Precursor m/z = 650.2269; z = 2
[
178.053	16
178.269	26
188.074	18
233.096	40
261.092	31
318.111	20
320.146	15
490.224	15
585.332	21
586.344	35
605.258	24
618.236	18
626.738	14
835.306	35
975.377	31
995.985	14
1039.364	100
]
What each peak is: 490.224 = y4 | 605.258 = y5 | 835.306 = y7 | 1039.364 = y9 | 261.092 = b2 | 318.111 = b3 | 233.096 = a2
Interpretation: MEGM[+15.9949]DDDAEDR
ID confidence: 99%
Other candidates: none found
Modified residues: oxidation on M4
Backbone bonds with an ion: 5 of 10
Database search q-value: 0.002
Protein match: Tight junction protein 2 (Tjp2, Q9Z0U1)
Neutral mass: 1298.439 Da
Order not fixed by the main ion series: M1-E2, A8-R11

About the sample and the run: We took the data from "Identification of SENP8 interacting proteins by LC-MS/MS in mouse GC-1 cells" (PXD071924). Biological source: Mus musculus. Conditions of this sample: strain: GC-1 spermatogonial cell line; material: cell lysate; genotype: Flag-SENP8 overexpression; extract: anti-Flag immunoprecipitation, in-gel digest. Cleaved with trypsin. The measurements were made on Orbitrap Fusion Lumos. Note that fragments of known charge are reported as if singly charged.